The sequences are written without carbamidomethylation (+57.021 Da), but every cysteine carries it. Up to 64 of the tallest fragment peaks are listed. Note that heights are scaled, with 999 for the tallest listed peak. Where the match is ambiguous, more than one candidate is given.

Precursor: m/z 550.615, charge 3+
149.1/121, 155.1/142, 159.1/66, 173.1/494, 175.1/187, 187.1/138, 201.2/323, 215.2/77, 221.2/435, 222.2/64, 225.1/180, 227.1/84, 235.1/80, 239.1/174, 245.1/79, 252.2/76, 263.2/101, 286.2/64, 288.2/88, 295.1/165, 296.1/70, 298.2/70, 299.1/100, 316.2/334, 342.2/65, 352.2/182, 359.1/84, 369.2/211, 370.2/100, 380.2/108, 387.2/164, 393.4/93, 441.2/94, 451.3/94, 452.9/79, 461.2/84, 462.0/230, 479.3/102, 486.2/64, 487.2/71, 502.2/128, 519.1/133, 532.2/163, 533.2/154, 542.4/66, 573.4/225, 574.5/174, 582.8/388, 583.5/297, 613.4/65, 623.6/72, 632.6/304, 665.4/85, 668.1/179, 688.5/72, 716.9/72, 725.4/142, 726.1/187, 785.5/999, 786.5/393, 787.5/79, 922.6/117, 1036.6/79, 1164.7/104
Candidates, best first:
#1 AEDAVGANHPDATIIR [very strong, 99%]
Mods: none; Formula: C69H112N22O25; Intensity explained: 54%; Species: Trypanosoma brucei
Identified fragments: y1 = 175.1, y2 = 288.2, y5 = 573.4, y6 = 688.5, y7 = 785.5, y7^2+ = 393.4, y8 = 922.6, y8^2+ = 462.0, y9 = 1036.6, y9^2+ = 519.1, y11 = 1164.7, y11^2+ = 582.8, y12^2+ = 632.6, y13^2+ = 668.1, y14^2+ = 725.4, b2 = 201.2, b3 = 316.2, b4 = 387.2, b5 = 486.2, y8-18^2+ = 452.9, y12-18^2+ = 623.6, b3-18 = 298.2, b4-18 = 369.2, a2 = 173.1, y7 isotope = 786.5

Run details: Species: Trypanosoma brucei. Conditions of this sample: strain: procyclic form 29-13; material: mitochondrial extract; extract: streptavidin pulldown of biotinylated proteins; genotype: RESC6-TurboID, RESC14 RNAi. Proteins were cut into peptides with trypsin. Mass spectrometer Orbitrap Fusion Lumos, fragmentation HCD. Fragment tolerance: 0.5 m/z.